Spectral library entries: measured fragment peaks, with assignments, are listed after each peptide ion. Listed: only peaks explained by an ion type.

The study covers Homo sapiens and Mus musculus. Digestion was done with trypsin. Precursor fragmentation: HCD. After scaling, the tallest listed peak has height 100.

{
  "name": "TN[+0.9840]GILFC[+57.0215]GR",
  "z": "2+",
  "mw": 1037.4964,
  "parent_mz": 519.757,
  "mz": [120.0812,133.0434,175.1205,217.0820,232.1416,274.1038,286.1404,375.1434,392.1700,539.2397,652.3238,765.4073,822.4309,937.4609],
  "y": [100,15,20,16,11,21,9,8,17,62,94,12,20,12],
  "ann": ["F immonium","C(cam) immonium","y1","b2","y2","b3","int. N[+0.9840]GI","y3-NH3","y3","y4","y5","y6","y7","y8"]
}
Match confidence: confident, 99%

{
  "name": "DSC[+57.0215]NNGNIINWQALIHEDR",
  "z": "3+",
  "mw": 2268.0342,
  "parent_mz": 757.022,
  "mz": [101.0715,110.0718,133.0433,159.0916,175.0719,175.1192,419.1884,556.2470,669.3334,782.4072,830.9239,831.4200,853.4570,945.4744,981.5088,1167.5826,1281.6324],
  "y": [25,72,47,100,20,56,18,53,25,22,20,24,46,37,33,17,24],
  "ann": ["Q immonium","H immonium","C(cam) immonium","W immonium","a2","y1","y3","y4","y5","y6","y14-H2O++","y14-NH3++","y7","y16-NH3++","y8","y9","y10"]
}
Match confidence: confident, 99%

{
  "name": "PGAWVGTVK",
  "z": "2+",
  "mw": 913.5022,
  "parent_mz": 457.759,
  "mz": [127.0869,129.1025,130.0867,147.1128,155.0818,159.0926,226.1188,246.1818,404.2522,412.1976,503.3195,689.3962,760.4343,817.4551],
  "y": [27,94,63,100,78,38,47,28,31,12,34,37,24,68],
  "ann": ["a2","y1-H2O","y1-NH3","y1","b2","W immonium","b3","y2","y4","b4","y5","y6","y7","y8"]
}
Match confidence: confident, 99%